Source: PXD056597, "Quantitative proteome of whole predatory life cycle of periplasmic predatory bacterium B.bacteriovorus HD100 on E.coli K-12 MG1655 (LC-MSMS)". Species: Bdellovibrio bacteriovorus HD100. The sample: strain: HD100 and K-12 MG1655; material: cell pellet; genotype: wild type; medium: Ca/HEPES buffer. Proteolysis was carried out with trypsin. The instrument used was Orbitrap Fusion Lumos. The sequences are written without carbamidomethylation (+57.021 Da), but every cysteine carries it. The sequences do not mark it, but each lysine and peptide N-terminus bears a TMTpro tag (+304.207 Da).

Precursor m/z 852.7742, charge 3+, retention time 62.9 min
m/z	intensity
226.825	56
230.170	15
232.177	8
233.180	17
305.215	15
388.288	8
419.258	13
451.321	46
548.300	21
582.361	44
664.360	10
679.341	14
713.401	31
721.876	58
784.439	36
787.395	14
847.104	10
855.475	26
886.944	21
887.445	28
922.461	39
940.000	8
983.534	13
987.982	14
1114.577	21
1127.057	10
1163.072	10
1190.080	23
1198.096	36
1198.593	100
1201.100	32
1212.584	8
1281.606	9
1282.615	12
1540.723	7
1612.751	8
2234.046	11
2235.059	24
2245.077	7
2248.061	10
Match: NEMSKEDMQAAMMK (confidence 99%)
Explained intensity: 54%
Bond coverage: 11 of 13
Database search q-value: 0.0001
Source protein: Peptidyl-prolyl cis-trans isomerase (fkpA, Q6MK44)
Residues: 69-82
Measured neutral mass: 2555.301 Da
Residues whose order the peaks leave open: S4-E6
Marked peaks: {"451.321": "y1", "582.361": "y2", "713.401": "y3", "784.439": "y4", "855.475": "y5", "983.534": "y6", "1114.577": "y7", "419.258": "b1", "548.300": "b2", "679.341": "b3", "664.360": "b6 2+", "721.876": "b7 2+", "787.395": "b8 2+", "886.944": "b10 2+", "922.461": "b11 2+", "987.982": "b12 2+", "1212.584": "y8-NH3", "847.104": "prec-NH3 3+", "305.215": "intact tag", "887.445": "b10 2+ 13C"}